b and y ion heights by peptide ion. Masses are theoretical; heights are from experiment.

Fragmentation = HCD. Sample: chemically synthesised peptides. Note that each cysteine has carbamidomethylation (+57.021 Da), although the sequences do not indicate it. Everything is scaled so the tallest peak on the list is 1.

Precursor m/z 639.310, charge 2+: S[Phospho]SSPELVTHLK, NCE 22
Mz 147.1128 i 0.08 ion y1+
Mz 255.0377 i 0.18 ion b2+
Mz 260.1969 i 0.11 ion y2+
Mz 342.0697 i 0.20 ion b3+
Mz 397.2558 i 0.08 ion y3+
Mz 468.7793 i 0.91 ion y8++
Mz 498.3035 i 0.38 ion y4+
Mz 512.2953 i 0.42 ion y9++
Mz 555.8113 i 0.17 ion y10++
Mz 568.1650 i 0.04 ion b5+
Mz 597.3719 i 0.20 ion y5+
Mz 681.2491 i 0.05 ion b6+
Mz 710.4559 i 0.13 ion y6+
Mz 780.3175 i 0.04 ion b7+
Mz 839.4985 i 0.05 ion y7+
Mz 936.5513 i 1.00 ion y8+
Mz 1018.4241 i 0.04 ion b9+
Mz 1023.5833 i 0.04 ion y9+
Mz 1131.5082 i 0.07 ion b10+

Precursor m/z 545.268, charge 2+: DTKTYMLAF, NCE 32
Mz 166.0863 i 1.00 ion y1+
Mz 217.0819 i 0.02 ion b2+
Mz 237.1234 i 0.31 ion y2+
Mz 345.1768 i 0.01 ion b3+
Mz 370.6678 i 0.01 ion b6++
Mz 446.2245 i 0.02 ion b4+
Mz 609.2878 i 0.06 ion b5+
Mz 740.3284 i 0.22 ion b6+
Mz 853.4124 i 0.12 ion b7+
Mz 873.4539 i 0.02 ion y7+
Mz 924.4495 i 0.05 ion b8+

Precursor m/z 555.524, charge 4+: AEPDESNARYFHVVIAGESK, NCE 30
Mz 147.1128 i 0.07 ion y1+
Mz 201.0870 i 0.31 ion b2+
Mz 234.1448 i 0.21 ion y2+
Mz 352.2029 i 0.01 ion y7++
Mz 420.2089 i 0.08 ion y4+
Mz 470.2665 i 0.04 ion y9++
Mz 491.2460 i 0.16 ion y5+
Mz 530.9511 i 0.01 ion y14+++
Mz 539.2548 i 0.02 ion b14+++
Mz 559.9617 i 0.02 ion y15+++
Mz 602.9760 i 0.09 ion y16+++
Mz 604.3301 i 0.25 ion y6+
Mz 641.3183 i 0.14 ion y17+++
Mz 673.6692 i 1.00 ion y18+++
Mz 703.3985 i 0.30 ion y7+
Mz 802.4669 i 0.09 ion y8+
Mz 839.4390 i 0.05 ion y15++
Mz 903.9603 i 0.05 ion y16++
Mz 939.5258 i 0.02 ion y9+
Mz 961.4738 i 0.08 ion y17++

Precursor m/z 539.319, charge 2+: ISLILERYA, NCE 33
Mz 201.1234 i 0.34 ion b2+
Mz 253.1183 i 0.03 ion y2+
Mz 314.2074 i 0.17 ion b3+
Mz 382.7187 i 0.02 ion y6++
Mz 409.2194 i 0.12 ion y3+
Mz 427.2915 i 0.06 ion b4+
Mz 538.2620 i 0.30 ion y4+
Mz 651.3461 i 1.00 ion y5+
Mz 764.4301 i 0.58 ion y6+
Mz 825.5193 i 0.02 ion b7+
Mz 877.5142 i 0.36 ion y7+
Mz 964.5462 i 0.45 ion y8+

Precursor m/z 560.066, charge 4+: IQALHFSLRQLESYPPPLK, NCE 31
Mz 147.1128 i 0.33 ion y1+
Mz 242.1499 i 0.21 ion b2+
Mz 260.1969 i 0.15 ion y2+
Mz 276.1812 i 0.37 ion y5++
Mz 313.1870 i 0.17 ion b3+
Mz 357.2496 i 0.27 ion y3+
Mz 426.2711 i 0.02 ion b4+
Mz 454.3024 i 0.72 ion y4+
Mz 479.6051 i 0.02 ion b12+++
Mz 508.6158 i 0.02 ion b13+++
Mz 533.8115 i 0.02 ion b9++
Mz 551.3552 i 1.00 ion y5+
Mz 563.3300 i 0.12 ion b5+
Mz 597.8408 i 0.10 ion b10++
Mz 604.6649 i 0.49 ion y15+++
Mz 642.3596 i 0.21 ion y16+++
Mz 654.3828 i 0.17 ion b11++
Mz 666.0387 i 0.30 ion y17+++
Mz 708.7249 i 0.26 ion y18+++
Mz 718.9041 i 0.27 ion b12++
Mz 762.4201 i 0.65 ion b13++
Mz 764.4301 i 0.32 ion y13++
Mz 797.4304 i 0.02 ion b7+
Mz 837.9643 i 0.45 ion y14++
Mz 843.9517 i 0.07 ion b14++
Mz 906.4938 i 0.21 ion y15++
Mz 963.0358 i 0.06 ion y16++

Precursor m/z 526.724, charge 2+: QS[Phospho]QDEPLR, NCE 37
Mz 175.1190 i 0.63 ion y1+
Mz 288.2030 i 0.18 ion y2+
Mz 385.2558 i 1.00 ion y3+
Mz 514.2984 i 0.41 ion y4+
Mz 629.3253 i 0.35 ion y5+
Mz 757.3839 i 0.10 ion y6+

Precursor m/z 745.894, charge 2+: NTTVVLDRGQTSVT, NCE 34
Mz 120.0655 i 0.10 ion y1+
Mz 216.0979 i 0.99 ion b2+
Mz 219.1339 i 0.17 ion y2+
Mz 317.1456 i 0.19 ion b3+
Mz 407.2137 i 0.02 ion y4+
Mz 416.2140 i 0.19 ion b4+
Mz 515.2824 i 0.09 ion b5+
Mz 542.7909 i 0.02 ion b10++
Mz 593.3148 i 0.01 ion b11++
Mz 748.3948 i 0.18 ion y7+
Mz 863.4218 i 0.36 ion y8+
Mz 899.4945 i 0.07 ion b8+
Mz 956.5160 i 0.16 ion b9+
Mz 976.5058 i 0.64 ion y9+
Mz 1075.5742 i 1.00 ion y10+
Mz 1084.5746 i 0.16 ion b10+
Mz 1174.6426 i 0.41 ion y11+
Mz 1185.6222 i 0.08 ion b11+
Mz 1272.6543 i 0.12 ion b12+
Mz 1275.6903 i 0.37 ion y12+
Mz 1371.7227 i 0.01 ion b13+